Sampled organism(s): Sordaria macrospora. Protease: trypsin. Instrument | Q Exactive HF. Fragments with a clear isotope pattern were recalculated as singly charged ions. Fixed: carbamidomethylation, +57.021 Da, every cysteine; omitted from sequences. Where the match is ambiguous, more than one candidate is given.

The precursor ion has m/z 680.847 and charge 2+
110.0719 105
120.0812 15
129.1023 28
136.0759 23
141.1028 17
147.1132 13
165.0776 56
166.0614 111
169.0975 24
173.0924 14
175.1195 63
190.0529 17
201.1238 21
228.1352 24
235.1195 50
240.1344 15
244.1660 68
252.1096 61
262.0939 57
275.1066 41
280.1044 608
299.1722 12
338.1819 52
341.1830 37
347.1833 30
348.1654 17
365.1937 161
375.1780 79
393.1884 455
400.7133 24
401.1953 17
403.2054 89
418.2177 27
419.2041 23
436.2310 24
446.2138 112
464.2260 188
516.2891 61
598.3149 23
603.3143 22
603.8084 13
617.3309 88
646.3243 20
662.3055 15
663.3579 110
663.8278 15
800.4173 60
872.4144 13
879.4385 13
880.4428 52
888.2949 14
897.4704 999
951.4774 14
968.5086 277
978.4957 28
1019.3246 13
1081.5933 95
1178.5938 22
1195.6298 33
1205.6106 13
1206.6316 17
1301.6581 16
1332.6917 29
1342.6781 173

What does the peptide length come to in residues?
12 amino acid residues.

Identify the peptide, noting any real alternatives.
(+27.99)-HNLAPHFIGGNR (prob. 0.90)

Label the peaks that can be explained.
imm(H) at 110.07; imm(F) at 120.08; int AP-CO at 141.10; b(1) at 166.06; int AP at 169.10; y(1) at 175.12; int NL at 228.14; int PH at 235.12; a(2) at 252.11; b(2)-H2O at 262.09; b(2) at 280.10; int NLA at 299.17; a(3) at 365.19; b(3)-H2O at 375.18; b(3) at 393.19; y(7)++ at 400.71; y(4) at 403.21; a(4) at 436.23; b(4)-H2O at 446.21; b(4) at 464.23; y(5) at 516.29; y(11)++ at 598.31; y(6) at 663.36; y(7) at 800.42; y(8)-NH3 at 880.44; y(8) at 897.47; y(9)-NH3 at 951.48; y(9) at 968.51; y(10) at 1081.59; y(11) at 1195.63

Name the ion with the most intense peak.
m/z 897.4704 is assigned as y(8), that is, the last 8 residues (PHFIGGNR), charge 1+.

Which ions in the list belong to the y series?
y1, y4, y5, y6, y7, y8, y9, y10 and y11.